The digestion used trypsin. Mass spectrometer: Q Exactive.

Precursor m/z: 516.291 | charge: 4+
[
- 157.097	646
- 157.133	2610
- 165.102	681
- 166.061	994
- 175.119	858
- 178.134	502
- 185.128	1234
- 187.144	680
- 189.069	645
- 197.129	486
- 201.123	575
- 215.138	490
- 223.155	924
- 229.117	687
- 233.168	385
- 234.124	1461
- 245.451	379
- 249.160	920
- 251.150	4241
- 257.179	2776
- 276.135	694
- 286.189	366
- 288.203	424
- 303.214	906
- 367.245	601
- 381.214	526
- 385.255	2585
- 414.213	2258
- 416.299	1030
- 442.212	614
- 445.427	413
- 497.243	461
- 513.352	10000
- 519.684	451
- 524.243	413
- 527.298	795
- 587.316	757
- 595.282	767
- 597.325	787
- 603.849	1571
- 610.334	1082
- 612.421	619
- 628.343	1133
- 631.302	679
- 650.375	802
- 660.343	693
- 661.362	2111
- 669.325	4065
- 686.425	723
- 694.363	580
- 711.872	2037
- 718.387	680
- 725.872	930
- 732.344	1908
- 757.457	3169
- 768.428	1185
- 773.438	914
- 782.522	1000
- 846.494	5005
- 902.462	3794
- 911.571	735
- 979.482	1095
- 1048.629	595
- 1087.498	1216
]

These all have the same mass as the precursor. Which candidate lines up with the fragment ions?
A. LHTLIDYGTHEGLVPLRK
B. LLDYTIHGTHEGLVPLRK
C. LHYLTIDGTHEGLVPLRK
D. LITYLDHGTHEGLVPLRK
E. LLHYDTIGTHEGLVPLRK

Answer: C
Compare the matched b and y ions: 13 for A, 12 for B, 18 for C, 12 for D and 14 for E.

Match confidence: almost certain
Annotated peaks:
  513.35 y4
  251.15 b2
  669.33 b12(2+)
  257.18 y4(2+)
  414.21 b3
  661.36 y12(2+)
  603.85 y11(2+)
  768.43 y14(2+)
  628.34 b5
  610.33 b5-H2O
  416.30 y3
  782.52 y7
  725.87 b13(2+)
  223.16 a2
  303.21 y2
  527.30 b4
  587.32 b16(3+)
  911.57 y8
  229.12 int(ID)
  187.14 int(LT-CO)
  612.42 y5
  367.25 int(PLR)
  1048.63 y9
  201.12 int(ID-CO)
  215.14 int(LT)
  197.13 int(VP)
  286.19 y2-NH3